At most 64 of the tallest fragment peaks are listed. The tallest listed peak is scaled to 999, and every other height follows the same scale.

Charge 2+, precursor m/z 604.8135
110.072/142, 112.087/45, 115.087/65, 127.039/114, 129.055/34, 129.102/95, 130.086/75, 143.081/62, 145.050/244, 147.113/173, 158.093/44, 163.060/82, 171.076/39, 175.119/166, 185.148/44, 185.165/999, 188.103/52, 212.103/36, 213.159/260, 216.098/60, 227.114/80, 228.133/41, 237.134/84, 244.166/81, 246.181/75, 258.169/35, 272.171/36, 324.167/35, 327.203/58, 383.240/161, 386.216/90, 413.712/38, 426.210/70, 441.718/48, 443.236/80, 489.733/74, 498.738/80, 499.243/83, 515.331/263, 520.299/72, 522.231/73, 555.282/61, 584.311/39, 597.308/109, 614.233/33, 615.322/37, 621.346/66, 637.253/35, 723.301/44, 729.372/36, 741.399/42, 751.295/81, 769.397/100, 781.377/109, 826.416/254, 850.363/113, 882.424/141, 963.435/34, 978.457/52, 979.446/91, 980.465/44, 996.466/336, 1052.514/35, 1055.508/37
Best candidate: VINTC[Carbamidomethyl]THHVK - 99%
Precursor mass error: -0.6 ppm; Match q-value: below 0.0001; Source protein: EF-hand domain-containing protein (CHLRE_13g562800v5, A0A2K3CZ36); Residues: 292-301; Species: Chlamydomonas reinhardtii; Residues whose order the peaks leave open: none
Fragment assignments: 110.072 -> imm. H, 129.102 -> y1-H2O, 130.086 -> y1-NH3, 147.113 -> y1, 185.165 -> a2, 188.103 -> int NT-CO, 213.159 -> b2, 216.098 -> int NT, 228.133 -> int IN, 237.134 -> int HV, 246.181 -> y2, 327.203 -> b3, 383.240 -> y3, 441.718 -> y7++, 489.733 -> y8-H2O++, 498.738 -> y8++, 499.243 -> y8++ M+1, 520.299 -> y4, 555.282 -> y9++, 621.346 -> y5, 781.377 -> y6, 882.424 -> y7, 978.457 -> y8-H2O, 979.446 -> y8-NH3, 996.466 -> y8

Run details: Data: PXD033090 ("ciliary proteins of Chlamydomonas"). Sample: Chlamydomonas reinhardtii. Proteins were subjected to digestion with trypsin. Instrument: Q Exactive HF (fragmentation by HCD).